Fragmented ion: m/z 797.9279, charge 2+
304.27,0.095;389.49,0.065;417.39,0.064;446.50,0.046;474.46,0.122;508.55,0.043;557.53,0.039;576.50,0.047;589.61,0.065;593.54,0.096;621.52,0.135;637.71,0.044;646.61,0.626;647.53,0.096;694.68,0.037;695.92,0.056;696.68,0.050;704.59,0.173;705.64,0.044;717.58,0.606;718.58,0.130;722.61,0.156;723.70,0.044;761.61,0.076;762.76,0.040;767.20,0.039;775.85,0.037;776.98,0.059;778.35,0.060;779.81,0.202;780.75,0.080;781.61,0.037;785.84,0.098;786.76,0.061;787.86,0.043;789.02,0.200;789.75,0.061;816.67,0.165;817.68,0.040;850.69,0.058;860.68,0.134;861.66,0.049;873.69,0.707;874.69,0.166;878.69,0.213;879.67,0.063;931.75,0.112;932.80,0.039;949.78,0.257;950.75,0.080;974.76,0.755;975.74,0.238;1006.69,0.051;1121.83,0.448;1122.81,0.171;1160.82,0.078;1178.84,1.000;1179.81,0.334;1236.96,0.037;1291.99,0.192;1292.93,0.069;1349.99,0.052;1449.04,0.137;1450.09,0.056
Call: FGVLGFTGVAGDDLVK 99%
Matched intensity: 89%
Backbone bonds with an ion: 12 of 15
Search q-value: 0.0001
Neutral mass: 1593.841 Da
Order taken from the database: F1-V3
Fragment annotation: 1178.84 [y12]; 974.76 [y10]; 873.69 [y9]; 646.61 [y6]; 717.58 [y7]; 1121.83 [y11]; 1179.81 [y12 M+1]; 949.78 [b10]; 975.74 [y10 M+1]; 878.69 [b9]; 789.02 [p-H2O²⁺]; 1291.99 [y13]; 704.59 [b7-H2O]; 1122.81 [y11 M+1]; 874.69 [y9 M+1]; 816.67 [y8]; 722.61 [b7]; 1449.04 [b15]; 621.52 [b6]; 860.68 [b9-H2O]; 718.58 [y7 M+1]; 474.46 [b5 or y4]; 931.75 [b10-H2O]; 593.54 [a6]; 647.53 [y6 M+1]; 304.27 [b3]; 950.75 [b10 M+1]; 1160.82 [y12-H2O]; 761.61 [b8-H2O]; 1292.93 [y13 M+1]; 389.49 [a4]; 589.61 [y5]; 417.39 [b4]; 879.67 [b9 M+1]; 850.69 [a9]; 1450.09 [b15 M+1]; 1349.99 [b14]; 1006.69 [b11]; 861.66 [b9-H2O M+1]; 446.50 [a5]; 705.64 [b7-H2O M+1]; 723.70 [b7 M+1]; 762.76 [b8-H2O M+1]; 817.68 [y8 M+1]; 932.80 [b10-H2O M+1]; 1236.96 [b13]; 694.68 [a7]

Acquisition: Taxonomy: Selaginella moellendorffii. The sample: run type: fraction series; material: green tissue; extract: native protein extract, size exclusion chromatography; fraction: SEC fraction 20. The sample was digested using trypsin. The peptides were measured on Orbitrap Fusion Lumos. The fragment scans are low resolution (about ±0.5 m/z).